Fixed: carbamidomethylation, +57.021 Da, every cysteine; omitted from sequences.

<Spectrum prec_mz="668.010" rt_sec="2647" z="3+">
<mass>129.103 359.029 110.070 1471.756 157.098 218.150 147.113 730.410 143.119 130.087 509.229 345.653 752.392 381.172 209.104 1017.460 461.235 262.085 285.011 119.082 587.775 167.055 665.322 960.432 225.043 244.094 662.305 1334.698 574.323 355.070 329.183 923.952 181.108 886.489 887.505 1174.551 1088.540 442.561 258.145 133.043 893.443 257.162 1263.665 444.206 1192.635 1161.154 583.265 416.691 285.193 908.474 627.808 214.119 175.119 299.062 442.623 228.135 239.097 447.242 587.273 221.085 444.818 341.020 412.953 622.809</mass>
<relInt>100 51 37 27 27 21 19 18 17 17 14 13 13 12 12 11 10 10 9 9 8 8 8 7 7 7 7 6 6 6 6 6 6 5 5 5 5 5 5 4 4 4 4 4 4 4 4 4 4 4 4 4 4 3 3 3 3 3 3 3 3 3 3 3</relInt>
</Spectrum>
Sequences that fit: no confident match

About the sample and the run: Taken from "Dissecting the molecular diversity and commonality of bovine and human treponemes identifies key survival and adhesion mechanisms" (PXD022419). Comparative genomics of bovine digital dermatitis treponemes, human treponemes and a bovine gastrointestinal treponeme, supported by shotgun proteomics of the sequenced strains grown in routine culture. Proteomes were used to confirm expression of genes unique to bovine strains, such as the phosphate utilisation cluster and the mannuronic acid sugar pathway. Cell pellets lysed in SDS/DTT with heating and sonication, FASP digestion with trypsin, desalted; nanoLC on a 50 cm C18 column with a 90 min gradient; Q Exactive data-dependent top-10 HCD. Sample conditions: material: cell pellet. Proteolytic enzyme: trypsin. Acquisition was done on Q Exactive.